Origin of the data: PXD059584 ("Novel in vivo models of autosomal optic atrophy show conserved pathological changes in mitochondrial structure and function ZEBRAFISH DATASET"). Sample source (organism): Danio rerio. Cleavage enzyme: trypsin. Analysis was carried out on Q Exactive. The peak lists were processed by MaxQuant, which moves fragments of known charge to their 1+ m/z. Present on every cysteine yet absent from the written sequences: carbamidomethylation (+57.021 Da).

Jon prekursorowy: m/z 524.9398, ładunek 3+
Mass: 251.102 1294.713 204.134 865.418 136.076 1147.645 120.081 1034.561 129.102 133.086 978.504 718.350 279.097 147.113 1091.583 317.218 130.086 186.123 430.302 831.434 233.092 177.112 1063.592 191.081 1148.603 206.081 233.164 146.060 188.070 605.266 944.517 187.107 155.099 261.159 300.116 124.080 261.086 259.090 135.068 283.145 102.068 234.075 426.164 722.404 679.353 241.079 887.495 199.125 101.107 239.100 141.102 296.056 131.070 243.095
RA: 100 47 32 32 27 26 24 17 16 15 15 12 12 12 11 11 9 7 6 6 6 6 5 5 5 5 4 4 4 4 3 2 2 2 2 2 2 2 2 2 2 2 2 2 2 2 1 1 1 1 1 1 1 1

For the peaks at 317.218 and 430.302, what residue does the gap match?
With a residue mass of 113.084, leucine or isoleucine (L/I) matches the gap of 113.084.

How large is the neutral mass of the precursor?
In daltons, 1571.798, from (m/z − 1.00728) × 3.

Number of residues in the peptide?
13 residues.

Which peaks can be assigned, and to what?
147.113: y(1); 204.134: y(2); 317.218: y(3); 430.302: y(4); 887.495: y(8); 1034.561: y(9); 1147.645: y(10); 1294.713: y(11); 279.097: b(2); 426.164: b(3); 129.102: y(1)-18; 130.086: y(1)-17; 186.123: y(2)-18; 187.107: y(2)-17; 261.086: b(2)-18; 251.102: a(2); 233.164: int FL-28; 261.159: int FL; 101.107: imm K; 120.081: imm F; 136.076: imm Y

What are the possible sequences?
DYFLFRDADILGK
Certainty: 0.99
Competing matches: none

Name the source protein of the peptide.
10 kDa heat shock protein, mitochondrial (hspe1, Q6IQI7), residues 85 to 97.